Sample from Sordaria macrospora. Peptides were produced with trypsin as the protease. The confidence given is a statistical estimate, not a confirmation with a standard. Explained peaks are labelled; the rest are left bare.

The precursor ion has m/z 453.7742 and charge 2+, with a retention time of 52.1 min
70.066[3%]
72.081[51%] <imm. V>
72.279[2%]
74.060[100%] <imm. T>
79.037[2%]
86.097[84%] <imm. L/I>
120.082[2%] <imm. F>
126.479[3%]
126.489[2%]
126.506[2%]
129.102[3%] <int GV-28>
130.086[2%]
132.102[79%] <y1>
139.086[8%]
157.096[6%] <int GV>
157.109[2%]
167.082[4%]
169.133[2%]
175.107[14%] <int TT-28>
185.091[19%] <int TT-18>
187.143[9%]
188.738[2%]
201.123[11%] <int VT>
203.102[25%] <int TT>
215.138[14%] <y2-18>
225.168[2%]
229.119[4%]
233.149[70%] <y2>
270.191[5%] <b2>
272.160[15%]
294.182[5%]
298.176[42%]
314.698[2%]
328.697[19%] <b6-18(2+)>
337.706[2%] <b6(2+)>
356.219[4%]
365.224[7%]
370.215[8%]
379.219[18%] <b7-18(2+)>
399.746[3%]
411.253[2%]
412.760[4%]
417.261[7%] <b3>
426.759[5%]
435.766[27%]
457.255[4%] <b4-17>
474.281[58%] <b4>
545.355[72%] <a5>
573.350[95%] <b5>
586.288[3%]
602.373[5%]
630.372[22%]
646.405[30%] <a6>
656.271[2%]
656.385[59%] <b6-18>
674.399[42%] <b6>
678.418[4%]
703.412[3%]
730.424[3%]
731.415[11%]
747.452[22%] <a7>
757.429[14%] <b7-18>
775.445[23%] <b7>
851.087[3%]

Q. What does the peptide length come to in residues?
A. 8 residues in total.

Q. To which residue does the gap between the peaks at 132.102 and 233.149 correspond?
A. Gap of 101.047 observed, consistent with residue mass 101.048 for threonine (T).

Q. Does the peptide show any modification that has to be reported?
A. No modifications to list.

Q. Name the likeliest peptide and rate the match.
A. RLFGVTTL, probability 0.99

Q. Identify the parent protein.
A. Malate dehydrogenase (SMACR_08400, A0A8S8ZBS2), residues 160 to 167 (other genes whose proteins hold it: 1).